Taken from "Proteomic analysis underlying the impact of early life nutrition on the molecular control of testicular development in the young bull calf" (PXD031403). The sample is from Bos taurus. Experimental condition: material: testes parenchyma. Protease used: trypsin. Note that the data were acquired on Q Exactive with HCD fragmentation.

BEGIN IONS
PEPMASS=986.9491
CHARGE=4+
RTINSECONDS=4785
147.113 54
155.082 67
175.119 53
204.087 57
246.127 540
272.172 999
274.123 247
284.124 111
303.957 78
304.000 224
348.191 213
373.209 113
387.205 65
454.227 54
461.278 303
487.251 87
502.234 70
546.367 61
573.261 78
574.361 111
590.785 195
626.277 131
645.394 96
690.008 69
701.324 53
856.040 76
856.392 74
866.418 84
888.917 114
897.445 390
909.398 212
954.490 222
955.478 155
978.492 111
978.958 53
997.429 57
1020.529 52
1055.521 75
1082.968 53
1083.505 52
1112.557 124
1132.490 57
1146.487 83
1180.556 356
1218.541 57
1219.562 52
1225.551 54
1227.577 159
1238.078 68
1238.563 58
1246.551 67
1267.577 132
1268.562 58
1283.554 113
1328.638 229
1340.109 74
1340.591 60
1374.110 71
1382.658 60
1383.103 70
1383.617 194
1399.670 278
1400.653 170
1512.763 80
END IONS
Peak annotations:
175.119	y1+
246.127	a2+
272.172	y2+
274.123	b2+
284.124	int(PGE)
387.205	b3+
454.227	int(EPVQ)
502.234	b4+
573.261	b5+
590.785	y11++
626.277	int(PVQEGD)
701.324	y6+
897.445	y8+
1083.505	y10+
1180.556	y11+
1218.541	b22++
1267.577	y12+
1374.110	b25-H2O++
1383.103	b25++
Proposed peptide: C[+57.0215]ILDATGVSC[+57.0215]TGDHEGVHYSYLELSPGEPVQEGDPR (prob. 90%)
Formula: C167H254N46O61S2 | Intensity explained: 43% | Neutral mass: 3943.767 Da | Order taken from the database: C1-I2, T6-L22, E23-L24, G27-E28, P29-V30, Q31-D34